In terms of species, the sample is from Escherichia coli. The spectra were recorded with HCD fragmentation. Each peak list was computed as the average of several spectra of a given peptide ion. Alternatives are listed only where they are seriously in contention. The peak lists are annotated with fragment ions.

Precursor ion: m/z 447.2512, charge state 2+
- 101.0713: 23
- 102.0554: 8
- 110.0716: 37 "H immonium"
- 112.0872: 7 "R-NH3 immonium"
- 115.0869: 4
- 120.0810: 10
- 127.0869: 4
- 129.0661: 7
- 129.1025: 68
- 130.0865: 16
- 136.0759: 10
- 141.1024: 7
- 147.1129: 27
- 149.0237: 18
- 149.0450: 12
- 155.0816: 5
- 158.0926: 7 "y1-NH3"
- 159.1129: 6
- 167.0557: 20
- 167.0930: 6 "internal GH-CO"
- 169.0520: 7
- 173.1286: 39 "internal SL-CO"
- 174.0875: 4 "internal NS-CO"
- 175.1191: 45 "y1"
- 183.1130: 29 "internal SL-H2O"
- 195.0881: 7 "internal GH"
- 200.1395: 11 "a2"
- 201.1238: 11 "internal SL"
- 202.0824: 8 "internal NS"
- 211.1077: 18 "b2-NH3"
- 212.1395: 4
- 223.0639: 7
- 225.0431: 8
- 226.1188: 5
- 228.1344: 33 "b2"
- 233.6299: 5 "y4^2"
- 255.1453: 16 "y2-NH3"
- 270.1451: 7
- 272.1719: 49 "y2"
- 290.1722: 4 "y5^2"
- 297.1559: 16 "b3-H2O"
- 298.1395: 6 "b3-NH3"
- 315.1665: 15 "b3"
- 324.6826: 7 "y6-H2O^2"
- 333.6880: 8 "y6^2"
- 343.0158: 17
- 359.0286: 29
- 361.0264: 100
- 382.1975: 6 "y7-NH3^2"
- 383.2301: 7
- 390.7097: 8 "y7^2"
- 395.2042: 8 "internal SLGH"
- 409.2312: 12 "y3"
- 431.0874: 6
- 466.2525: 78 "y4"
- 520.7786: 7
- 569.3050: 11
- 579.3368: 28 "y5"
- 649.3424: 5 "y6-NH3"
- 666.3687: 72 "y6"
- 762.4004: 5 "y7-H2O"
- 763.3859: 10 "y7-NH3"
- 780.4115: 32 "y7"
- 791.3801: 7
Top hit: LNSLGHPR, confident, 99%
Modifications: none
Matched intensity: 58%
Backbone bonds with an ion: 7 of 7
Protein: Ribonuclease P protein component (rnpA, P0A7Y8)
Position in protein: 39-46
Protein's organism: Escherichia coli
Order not shown by the fragments: none